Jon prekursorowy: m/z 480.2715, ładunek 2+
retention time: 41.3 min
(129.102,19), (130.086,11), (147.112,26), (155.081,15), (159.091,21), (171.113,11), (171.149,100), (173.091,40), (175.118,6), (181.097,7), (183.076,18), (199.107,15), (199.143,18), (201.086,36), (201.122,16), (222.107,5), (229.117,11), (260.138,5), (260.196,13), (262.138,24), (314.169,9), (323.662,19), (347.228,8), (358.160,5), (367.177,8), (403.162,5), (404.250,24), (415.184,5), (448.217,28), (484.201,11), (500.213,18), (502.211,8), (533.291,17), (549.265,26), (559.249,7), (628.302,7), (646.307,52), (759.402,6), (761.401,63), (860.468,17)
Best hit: VVDLEGSLK
Estimated probability: 0.99
Other candidates: nothing close
Formula: C42H74N10O15; Calculated mass: 958.5335 Da; Mass error: -5.3 ppm; Share of listed intensity explained: 47%; Bonds covered: 8 of 8; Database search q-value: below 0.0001; From protein: Leucine-rich repeat-containing protein 47 (Lrrc47, Q505F5); Species: Mus musculus; Stretches of unproven order: none
Peak labels: 129.10 = y1-18; 130.09 = y1-17; 147.11 = y1; 171.15 = a2; 199.14 = b2; 201.12 = int(SL); 229.12 = int(DL); 260.20 = y2; 314.17 = b3; 347.23 = y3; 358.16 = int(DLE); 404.25 = y4; 415.18 = int(DLEG); 533.29 = y5; 761.40 = y7; 860.47 = y8

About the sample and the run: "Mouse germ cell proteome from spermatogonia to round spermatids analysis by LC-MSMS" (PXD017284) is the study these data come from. This one is from Mus musculus. The sample: material: male germ cells; fraction: fraction 1. Peptides were produced with trypsin as the protease. Acquired on Q Exactive HF with HCD.